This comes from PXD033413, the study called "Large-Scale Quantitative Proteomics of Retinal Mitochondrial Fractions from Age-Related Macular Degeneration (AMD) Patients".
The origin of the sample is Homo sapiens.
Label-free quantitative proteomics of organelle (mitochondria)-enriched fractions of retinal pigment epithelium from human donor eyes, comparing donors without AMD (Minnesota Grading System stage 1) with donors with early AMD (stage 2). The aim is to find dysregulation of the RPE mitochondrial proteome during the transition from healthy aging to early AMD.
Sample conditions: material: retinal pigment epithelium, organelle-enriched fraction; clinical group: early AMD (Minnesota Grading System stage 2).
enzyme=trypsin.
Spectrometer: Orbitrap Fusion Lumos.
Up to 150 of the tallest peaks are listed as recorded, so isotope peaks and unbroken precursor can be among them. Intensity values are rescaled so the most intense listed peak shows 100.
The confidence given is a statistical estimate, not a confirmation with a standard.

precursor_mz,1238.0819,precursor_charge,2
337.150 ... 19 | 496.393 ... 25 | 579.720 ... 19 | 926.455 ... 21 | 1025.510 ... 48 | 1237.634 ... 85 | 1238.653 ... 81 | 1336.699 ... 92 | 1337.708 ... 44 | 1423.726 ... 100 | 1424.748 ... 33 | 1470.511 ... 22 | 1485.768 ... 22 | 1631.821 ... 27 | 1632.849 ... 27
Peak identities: 926.455 (y7); 1025.510 (y8); 1336.699 (y11); 1337.708 (y11 iso1); 1423.726 (y12)
Interpretation: DAVFDGSSC(+57.02)ISPTIVQQFGYQR - 0.60